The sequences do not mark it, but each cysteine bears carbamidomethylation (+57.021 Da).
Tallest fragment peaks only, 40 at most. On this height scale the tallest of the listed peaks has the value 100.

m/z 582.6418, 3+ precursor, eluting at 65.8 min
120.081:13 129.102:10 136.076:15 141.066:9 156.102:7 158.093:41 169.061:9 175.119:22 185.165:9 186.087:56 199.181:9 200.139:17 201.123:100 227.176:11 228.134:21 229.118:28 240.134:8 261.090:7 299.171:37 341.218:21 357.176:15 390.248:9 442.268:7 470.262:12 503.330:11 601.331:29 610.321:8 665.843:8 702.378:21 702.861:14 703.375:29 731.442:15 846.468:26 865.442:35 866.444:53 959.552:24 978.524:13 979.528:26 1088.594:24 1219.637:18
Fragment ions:
175.119 → y1
390.248 → y3
503.330 → y4
731.442 → y6
846.468 → y7
959.552 → y8
1088.594 → y9
1219.637 → y10
610.321 → y10^2
702.861 → y12^2
229.118 → b2
158.093 → y1-17
665.843 → y11-17^2
201.123 → a2
186.087 → internal GQ
199.181 → internal II-28
227.176 → internal II
261.090 → internal ME
299.171 → internal IGQ
Rank 1: DIIGQMELDEVLSKR (99%)
Modified residues: none | Chemical formula: C74H128N20O26S | Precursor mass error: +0.4 ppm | Explained intensity: 55% | Bond coverage: 10 of 14 | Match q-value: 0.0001 | Precursor neutral mass: 1744.904 Da | Residues the ladder does not order: D1-I2, G4-Q5, E10-V11, S13-K14

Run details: The sample: organism: Metallosphaera javensis; material: whole cells; treatment: none (host monoculture). Proteolytic enzyme: trypsin. Data were collected with HCD fragmentation on Orbitrap Exploris 480.